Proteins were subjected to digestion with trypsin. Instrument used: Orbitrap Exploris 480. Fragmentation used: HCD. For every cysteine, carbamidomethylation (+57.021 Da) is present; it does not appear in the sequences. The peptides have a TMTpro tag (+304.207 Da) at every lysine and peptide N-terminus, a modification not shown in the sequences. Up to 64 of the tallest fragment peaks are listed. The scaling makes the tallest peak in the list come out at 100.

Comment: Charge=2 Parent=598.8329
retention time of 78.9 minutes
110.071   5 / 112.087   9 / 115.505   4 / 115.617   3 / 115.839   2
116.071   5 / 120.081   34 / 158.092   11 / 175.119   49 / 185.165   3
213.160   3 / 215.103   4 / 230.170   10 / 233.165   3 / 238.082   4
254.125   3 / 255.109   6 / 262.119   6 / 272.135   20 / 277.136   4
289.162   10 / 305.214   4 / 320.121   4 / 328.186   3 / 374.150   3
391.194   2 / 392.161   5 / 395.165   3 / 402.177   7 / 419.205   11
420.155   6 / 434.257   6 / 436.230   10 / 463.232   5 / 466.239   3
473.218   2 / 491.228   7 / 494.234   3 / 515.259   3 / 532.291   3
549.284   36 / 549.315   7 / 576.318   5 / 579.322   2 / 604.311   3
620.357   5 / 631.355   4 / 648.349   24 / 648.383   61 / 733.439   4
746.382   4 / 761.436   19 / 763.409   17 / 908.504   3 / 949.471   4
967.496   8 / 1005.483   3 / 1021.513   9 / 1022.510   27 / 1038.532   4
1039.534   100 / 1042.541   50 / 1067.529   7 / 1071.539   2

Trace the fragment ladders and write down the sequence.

Converting the precursor at m/z 598.8329 (2+) to neutral mass gives 1195.651 Da.

y ladder as read from the C-terminus, with water plus a proton (19.018) as the base:
y1 175.119: +156.101 = R
y2 289.162: +114.043 = N
y3 436.230: +147.068 = F
y4 549.315: +113.085 = L/I
y5 648.383: +99.068 = V
y6 763.409: +115.026 = D
Gap from the last y ion to MH+: 433.25 = E with the terminal +304.21

The b series is read from the N-terminus and starts from a proton (1.007):
b1 434.257: +433.250 = E with the terminal +304.21
b2 549.284: +115.027 = D
b3 648.349: +99.065 = V
b4 761.436: +113.087 = L/I
b5 908.504: +147.068 = F
Mass difference, last b ion to MH+ minus H2O: 270.14 = possibly N + R (order not shown)

Spectrum assigned to EDVIFNR (calc. 1195.652 Da). Note that the steps do not separate L from I.

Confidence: 99%
Fragment annotation:
m/z 112.087: imm. R-NH3
m/z 120.081: imm. F
m/z 158.092: y1-NH3
m/z 175.119: y1
m/z 185.165: internal VI-CO
m/z 213.160: internal VI
m/z 215.103: internal DV
m/z 262.119: internal FN
m/z 272.135: y2-NH3
m/z 289.162: y2
m/z 305.214: tag ion
m/z 328.186: internal DVI
m/z 419.205: y3-NH3
m/z 434.257: b1
m/z 436.230: y3
m/z 532.291: y4-NH3
m/z 549.284: b2
m/z 549.315: y4
m/z 620.357: a3
m/z 631.355: y5-NH3
m/z 648.349: b3
m/z 648.383: y5
m/z 733.439: a4
m/z 746.382: y6-NH3
m/z 761.436: b4
m/z 763.409: y6
m/z 908.504: b5